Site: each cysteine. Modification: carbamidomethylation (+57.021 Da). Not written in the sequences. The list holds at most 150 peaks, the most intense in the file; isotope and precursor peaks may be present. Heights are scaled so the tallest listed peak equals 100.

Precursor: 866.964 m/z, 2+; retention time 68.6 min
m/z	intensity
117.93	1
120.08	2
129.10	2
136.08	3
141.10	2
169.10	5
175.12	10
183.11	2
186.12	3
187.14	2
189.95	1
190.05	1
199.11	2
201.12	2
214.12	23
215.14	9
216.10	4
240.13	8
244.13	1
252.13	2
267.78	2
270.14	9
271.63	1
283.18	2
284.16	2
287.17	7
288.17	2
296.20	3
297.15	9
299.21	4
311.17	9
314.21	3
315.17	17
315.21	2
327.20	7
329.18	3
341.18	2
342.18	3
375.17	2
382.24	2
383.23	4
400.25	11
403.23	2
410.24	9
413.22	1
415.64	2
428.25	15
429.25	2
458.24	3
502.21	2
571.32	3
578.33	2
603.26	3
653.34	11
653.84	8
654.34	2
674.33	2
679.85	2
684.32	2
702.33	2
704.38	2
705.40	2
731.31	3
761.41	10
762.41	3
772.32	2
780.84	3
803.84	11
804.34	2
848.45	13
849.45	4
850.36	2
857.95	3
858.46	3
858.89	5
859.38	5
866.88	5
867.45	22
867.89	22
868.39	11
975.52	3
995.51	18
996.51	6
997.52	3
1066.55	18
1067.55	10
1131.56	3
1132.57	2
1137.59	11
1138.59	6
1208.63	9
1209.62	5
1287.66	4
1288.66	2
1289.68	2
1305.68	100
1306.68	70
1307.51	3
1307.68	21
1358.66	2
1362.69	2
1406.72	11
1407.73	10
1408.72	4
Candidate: GGVLTPAAAFSGTSLIDR
Confidence: firm
PTMs: none | Formula: C76H125N21O25 | Theoretical neutral mass: 1731.9155 Da | Explained intensity: 72% | Bonds covered: 11 of 17 | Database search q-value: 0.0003
Interpreted peaks: 120.08: immonium F; 141.10: internal PA-CO; 169.10: internal PA; 175.12: y1; 183.11: internal SL-H2O; 186.12: a3; 187.14: internal LT-CO; 199.11: internal TP; 201.12: internal SL; 214.12: b3; 215.14: internal LT; 240.13: internal PAA; 252.13: internal TPA-H2O; 270.14: internal TPA; 296.20: internal VLT-H2O; 299.21: a4; 311.17: internal PAAA; 314.21: internal VLT; 327.20: b4; 341.18: internal TPAA; 383.23: internal LTPA; 400.25: a5; 403.23: y3; 410.24: b5-H2O; 428.25: b5; 429.25: b5 M+1; 458.24: internal PAAAF; 578.33: b7-H2O; 653.34: y13(2+); 653.84: y13(2+) M+1; 654.34: y13(2+) M+2; 761.41: y7; 762.41: y7 M+1; 848.45: y8; 849.45: y8 M+1; 857.95: parent-H2O(2+); 858.46: parent-H2O(2+) M+1; 995.51: y9; 996.51: y9 M+1; 997.52: y9 M+2; 1066.55: y10; 1067.55: y10 M+1; 1137.59: y11; 1138.59: y11 M+1; 1208.63: y12; 1209.62: y12 M+1; 1287.66: y13-H2O; 1288.66: y13-H2O M+1; 1305.68: y13; 1306.68: y13 M+1; 1307.68: y13 M+2; 1406.72: y14; 1407.73: y14 M+1; 1408.72: y14 M+2

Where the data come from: Biological source: Actinia fragacea. Experimental condition: material: nematocysts; extract: SDT buffer protein extract, trypsin digest. The protein sample was treated with trypsin for digestion. Source instrument: Q Exactive HF.